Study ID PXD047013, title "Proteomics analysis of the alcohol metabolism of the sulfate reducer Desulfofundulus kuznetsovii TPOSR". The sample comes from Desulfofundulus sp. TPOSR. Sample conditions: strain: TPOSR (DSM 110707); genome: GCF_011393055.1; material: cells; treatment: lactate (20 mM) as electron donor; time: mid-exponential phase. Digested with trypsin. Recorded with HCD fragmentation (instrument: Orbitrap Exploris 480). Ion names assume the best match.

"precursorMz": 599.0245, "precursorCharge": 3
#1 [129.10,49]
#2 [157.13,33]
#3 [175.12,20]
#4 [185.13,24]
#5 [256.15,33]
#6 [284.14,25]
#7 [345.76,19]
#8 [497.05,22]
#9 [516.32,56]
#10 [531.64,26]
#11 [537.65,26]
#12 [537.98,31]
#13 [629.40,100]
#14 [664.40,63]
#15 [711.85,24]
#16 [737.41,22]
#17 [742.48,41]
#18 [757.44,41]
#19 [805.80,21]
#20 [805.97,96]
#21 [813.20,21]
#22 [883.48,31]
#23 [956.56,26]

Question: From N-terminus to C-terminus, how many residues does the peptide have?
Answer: 16 residues.

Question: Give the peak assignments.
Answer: 175.12 y1 +R | 516.32 y4 +EVL | 629.40 y5 +L | 742.48 y6 +I | 956.56 y8 +DV | 664.40 y12(2+) | 757.44 y13(2+) +W | 805.97 y14(2+) +P | 185.13 b2 +LA | 157.13 a2 | 256.15 internal PW-28 | 284.14 internal PW

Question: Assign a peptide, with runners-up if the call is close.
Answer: LAPWATAKDVILEVLR
Probability correct: 99%

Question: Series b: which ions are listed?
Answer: b2.

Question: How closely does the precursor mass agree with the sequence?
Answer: The deviation from the calculated m/z of 599.0207 is +6.3 ppm.

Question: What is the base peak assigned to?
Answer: It is y5 at m/z 629.40: the last 5 residues (LEVLR), charge 1+.

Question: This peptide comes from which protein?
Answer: Aconitase (SAMN02745219_01632, A0A1M6G4Z4, Desulfofundulus thermosubterraneus), residues 165 to 180.